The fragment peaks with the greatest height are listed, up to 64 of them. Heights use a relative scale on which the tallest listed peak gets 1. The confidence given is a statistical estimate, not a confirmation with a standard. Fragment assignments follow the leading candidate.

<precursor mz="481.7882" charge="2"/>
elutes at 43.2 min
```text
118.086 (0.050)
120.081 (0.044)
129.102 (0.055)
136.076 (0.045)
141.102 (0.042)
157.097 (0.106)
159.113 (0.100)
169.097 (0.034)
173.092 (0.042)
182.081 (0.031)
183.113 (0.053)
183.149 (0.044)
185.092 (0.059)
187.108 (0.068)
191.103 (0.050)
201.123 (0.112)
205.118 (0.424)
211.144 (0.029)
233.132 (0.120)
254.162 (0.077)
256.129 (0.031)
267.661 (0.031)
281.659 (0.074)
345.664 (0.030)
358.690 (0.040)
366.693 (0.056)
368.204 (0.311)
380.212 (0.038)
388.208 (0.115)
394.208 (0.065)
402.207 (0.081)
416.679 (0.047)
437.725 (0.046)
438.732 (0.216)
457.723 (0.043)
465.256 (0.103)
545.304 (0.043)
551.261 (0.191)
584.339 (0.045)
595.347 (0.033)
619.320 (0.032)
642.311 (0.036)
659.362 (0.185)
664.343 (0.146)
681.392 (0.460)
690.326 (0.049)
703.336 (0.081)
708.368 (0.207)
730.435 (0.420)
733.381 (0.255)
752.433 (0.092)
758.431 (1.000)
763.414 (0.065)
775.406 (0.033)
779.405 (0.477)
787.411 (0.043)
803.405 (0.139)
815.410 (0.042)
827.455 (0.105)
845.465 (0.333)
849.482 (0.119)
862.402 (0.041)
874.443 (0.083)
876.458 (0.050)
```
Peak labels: 584.339: y6, 681.392: y7 +P, 752.433: y8 +A, 849.482: y9 +P, 211.144: b2 +LP, 201.123: y2-NH3, 368.204: y8-NH3 2+, 183.149: a2
Potential peptides: {"LPAPPTPAKA": 0.90}
Modified residues: none
Elemental formula: C45H75N11O12
Calculated mass: 961.5597 Da
Bond coverage: 4 of 9
Species: Homo sapiens
Precursor neutral mass: 961.562 Da
Stretches of unproven order: P5-A10
Likely co-fragmented peptide: RPNPPPVSV/2 at m/z 481.78, with 118.086: y1, 205.118: y2, 254.162: b2, 465.256: b4, 595.347: y6, 659.362: b6, 758.431: b7, 845.465: b8

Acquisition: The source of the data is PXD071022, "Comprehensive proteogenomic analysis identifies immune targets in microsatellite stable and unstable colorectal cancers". Source organism: Homo sapiens. The analysis was done without digesting the sample with a protease. Instrument = Orbitrap Ascend.